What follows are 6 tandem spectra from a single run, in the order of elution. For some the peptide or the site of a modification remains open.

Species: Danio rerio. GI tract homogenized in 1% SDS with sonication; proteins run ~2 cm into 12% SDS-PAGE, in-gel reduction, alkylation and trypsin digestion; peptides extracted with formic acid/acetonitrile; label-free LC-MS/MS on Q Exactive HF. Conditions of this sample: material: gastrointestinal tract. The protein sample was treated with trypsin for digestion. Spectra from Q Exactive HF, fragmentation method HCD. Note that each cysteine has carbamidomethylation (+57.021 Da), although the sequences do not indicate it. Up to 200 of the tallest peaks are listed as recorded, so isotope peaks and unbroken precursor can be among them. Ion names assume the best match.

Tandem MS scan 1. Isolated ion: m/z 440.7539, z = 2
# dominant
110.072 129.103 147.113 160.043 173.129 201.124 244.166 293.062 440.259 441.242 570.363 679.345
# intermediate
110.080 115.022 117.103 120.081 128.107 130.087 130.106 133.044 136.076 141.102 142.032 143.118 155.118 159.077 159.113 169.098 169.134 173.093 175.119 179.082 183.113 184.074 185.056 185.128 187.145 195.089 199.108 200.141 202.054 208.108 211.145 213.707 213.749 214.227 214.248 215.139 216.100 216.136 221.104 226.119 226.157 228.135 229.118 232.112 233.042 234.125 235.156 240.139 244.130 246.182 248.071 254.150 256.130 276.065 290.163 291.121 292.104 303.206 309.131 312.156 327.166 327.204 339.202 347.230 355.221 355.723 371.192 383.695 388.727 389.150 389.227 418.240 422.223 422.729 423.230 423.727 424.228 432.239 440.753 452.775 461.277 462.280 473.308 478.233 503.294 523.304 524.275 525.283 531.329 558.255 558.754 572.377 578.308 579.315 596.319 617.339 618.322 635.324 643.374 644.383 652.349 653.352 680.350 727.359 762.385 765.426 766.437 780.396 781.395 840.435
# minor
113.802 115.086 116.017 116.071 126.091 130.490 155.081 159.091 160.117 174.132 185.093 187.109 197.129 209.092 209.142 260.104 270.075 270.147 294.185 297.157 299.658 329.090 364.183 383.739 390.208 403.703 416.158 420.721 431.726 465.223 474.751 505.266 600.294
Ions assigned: 147.113 y1 +K, 246.182 y2 +V, 473.308 y4 +QV, 572.377 y5 +V, 355.221 y6++ +H, 309.131 b3 +NGH, 635.324 b6 +VQV, 129.103 y1-H2O, 130.087 y1-NH3, 291.121 b3-H2O, 292.104 b3-NH3, 432.239 precursor-NH3++, 440.753 precursor++, 110.072 Imm-H, 130.106 y1-H2O M+1, 355.723 y6++ M+1
Leading candidate: NGHVQVVK
Certainty: 75%
Could also be: something else, 25%

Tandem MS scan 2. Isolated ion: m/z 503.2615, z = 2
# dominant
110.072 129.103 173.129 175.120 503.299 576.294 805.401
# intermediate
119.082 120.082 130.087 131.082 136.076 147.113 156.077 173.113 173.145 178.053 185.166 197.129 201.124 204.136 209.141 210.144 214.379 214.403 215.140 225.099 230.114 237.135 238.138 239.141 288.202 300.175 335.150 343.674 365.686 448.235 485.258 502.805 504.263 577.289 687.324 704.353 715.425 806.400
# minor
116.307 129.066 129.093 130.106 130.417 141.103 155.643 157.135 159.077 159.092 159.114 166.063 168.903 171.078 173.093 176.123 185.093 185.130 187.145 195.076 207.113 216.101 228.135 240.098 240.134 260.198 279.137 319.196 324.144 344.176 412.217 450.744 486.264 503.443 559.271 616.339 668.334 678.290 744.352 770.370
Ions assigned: 175.120 y1 +R, 335.150 y2 +C, 448.235 y3 +I, 576.294 y4 +Q, 704.353 y5 +Q, 805.401 y6 +T, 201.124 b2 +SL, 559.271 y4-NH3, 687.324 y5-NH3, 450.744 y7-H2O++, 412.217 b4-H2O, 173.129 a2, 176.123 y1 M+1, 806.400 y6 M+1
Leading candidate: SLTQQICR
Certainty: 95%
Precursor error: +1.1 ppm; Bond coverage: 6 of 7

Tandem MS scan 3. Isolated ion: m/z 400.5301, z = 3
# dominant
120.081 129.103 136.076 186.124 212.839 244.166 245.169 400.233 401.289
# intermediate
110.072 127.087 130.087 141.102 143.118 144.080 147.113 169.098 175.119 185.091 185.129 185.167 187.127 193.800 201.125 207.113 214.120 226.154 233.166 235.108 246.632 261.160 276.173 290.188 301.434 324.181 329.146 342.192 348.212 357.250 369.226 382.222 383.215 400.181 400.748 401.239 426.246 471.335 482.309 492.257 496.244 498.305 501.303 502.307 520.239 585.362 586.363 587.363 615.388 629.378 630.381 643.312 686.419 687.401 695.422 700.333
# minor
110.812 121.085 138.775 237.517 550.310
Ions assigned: 147.113 y1 +K, 244.166 y2 +P, 357.250 y3 +I, 276.173 b2 +KF, 520.239 b4 +ED, 129.103 y1-H2O, 130.087 y1-NH3, 226.154 y2-H2O, 120.081 Imm-F, 136.076 Imm-Y, 121.085 Imm-F M+1, 245.169 y2 M+1
Leading candidate: KFEDYCIPK
Certainty: 80%
Could also be: something else, 20%

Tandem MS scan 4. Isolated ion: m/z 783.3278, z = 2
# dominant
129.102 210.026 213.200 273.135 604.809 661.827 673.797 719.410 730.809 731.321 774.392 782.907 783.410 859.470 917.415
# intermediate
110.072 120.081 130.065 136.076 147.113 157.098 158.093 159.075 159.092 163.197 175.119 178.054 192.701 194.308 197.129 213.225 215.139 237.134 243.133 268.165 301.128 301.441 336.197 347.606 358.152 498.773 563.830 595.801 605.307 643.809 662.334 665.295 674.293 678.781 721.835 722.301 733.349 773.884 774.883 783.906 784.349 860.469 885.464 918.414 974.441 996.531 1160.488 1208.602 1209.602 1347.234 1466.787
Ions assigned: none made
Leading candidate: unidentified

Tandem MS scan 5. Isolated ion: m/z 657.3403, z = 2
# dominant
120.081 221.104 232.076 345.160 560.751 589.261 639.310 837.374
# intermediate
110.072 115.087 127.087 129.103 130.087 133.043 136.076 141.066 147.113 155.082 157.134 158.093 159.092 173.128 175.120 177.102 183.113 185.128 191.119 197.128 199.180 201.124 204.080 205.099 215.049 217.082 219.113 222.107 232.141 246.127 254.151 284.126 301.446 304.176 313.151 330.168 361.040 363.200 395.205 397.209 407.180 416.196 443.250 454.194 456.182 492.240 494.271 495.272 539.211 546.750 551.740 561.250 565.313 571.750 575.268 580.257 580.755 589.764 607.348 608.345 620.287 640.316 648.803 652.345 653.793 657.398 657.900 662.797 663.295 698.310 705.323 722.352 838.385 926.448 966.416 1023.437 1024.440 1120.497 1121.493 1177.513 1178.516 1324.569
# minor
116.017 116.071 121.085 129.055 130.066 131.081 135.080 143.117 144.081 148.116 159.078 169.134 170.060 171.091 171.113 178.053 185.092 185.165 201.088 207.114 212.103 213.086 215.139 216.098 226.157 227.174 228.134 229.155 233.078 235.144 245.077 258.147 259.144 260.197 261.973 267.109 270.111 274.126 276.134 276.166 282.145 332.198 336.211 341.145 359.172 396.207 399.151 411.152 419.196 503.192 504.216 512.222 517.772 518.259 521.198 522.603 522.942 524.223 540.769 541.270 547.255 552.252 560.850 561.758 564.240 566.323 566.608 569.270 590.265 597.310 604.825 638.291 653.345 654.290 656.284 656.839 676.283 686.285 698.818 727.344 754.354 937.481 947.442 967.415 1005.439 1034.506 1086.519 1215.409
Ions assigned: none made
Leading candidate: unidentified

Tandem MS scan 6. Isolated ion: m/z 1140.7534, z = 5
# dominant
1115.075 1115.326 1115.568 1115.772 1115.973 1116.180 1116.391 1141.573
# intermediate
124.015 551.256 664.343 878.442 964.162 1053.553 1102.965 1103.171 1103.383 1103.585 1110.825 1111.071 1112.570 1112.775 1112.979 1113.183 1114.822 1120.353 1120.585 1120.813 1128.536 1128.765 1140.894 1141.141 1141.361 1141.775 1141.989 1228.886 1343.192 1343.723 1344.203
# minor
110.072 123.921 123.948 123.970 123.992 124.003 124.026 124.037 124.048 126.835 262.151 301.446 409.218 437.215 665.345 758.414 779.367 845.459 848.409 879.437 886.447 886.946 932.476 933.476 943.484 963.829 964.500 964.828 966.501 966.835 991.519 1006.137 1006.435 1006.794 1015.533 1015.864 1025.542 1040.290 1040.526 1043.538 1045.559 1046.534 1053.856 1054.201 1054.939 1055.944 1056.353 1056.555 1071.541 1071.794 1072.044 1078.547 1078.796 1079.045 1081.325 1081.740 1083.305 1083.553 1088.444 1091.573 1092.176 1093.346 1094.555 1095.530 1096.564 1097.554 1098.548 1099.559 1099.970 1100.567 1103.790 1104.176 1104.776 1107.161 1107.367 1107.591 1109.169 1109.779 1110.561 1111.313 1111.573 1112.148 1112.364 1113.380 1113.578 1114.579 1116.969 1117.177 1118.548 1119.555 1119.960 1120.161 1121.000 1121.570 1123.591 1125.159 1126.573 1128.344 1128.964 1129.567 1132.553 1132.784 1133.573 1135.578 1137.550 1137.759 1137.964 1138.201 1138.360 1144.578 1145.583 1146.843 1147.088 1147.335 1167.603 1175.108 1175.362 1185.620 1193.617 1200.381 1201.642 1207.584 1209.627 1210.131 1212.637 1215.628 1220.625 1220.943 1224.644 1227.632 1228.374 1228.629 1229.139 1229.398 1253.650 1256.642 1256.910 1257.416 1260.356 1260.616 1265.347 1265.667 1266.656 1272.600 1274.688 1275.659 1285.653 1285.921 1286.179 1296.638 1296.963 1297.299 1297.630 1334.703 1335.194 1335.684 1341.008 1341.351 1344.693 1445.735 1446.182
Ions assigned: none made
Leading candidate: not identified